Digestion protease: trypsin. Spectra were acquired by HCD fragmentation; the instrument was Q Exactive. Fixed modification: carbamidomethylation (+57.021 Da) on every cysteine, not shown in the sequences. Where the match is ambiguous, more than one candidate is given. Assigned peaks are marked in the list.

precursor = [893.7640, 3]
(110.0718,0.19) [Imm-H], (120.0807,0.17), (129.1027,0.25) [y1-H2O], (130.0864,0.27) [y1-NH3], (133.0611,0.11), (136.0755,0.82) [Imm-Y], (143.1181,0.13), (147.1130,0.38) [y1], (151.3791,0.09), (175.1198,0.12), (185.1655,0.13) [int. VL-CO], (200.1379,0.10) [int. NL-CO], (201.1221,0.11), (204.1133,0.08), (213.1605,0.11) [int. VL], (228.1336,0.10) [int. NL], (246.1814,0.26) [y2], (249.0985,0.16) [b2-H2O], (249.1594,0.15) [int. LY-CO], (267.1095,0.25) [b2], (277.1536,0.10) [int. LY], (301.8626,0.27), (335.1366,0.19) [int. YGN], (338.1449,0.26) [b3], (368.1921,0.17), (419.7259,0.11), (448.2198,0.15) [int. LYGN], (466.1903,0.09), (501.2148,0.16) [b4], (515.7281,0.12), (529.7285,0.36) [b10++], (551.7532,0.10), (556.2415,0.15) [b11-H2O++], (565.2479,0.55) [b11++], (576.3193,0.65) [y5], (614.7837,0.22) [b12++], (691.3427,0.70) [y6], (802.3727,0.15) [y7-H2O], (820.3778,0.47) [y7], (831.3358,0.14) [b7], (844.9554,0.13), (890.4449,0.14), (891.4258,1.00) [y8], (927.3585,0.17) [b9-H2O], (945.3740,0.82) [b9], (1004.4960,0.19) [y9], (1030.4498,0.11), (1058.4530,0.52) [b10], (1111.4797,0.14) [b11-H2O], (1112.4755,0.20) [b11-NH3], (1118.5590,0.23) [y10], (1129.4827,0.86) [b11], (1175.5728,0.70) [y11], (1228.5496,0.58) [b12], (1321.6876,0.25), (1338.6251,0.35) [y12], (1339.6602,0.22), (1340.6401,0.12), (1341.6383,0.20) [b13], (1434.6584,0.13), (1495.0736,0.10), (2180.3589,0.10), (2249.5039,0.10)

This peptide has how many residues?
It contains 25 residues.

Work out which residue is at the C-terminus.
K, that is, lysine.

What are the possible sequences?
- EHAYSQDGGLAVLYGNLAEN(deam)GCIVK (confidence 99%)

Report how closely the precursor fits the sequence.
By calculation the m/z is 893.7622, which means an error of +2.1 ppm.

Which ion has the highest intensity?
That's y8 at m/z 891.4258, in other words the last 8 residues (AENGCIVK), charge 1+.

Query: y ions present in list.
y1, y2, y5, y6, y7, y8, y9, y10, y11 and y12.

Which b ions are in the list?
b2, b3, b4, b7, b9, b10, b11, b12 and b13.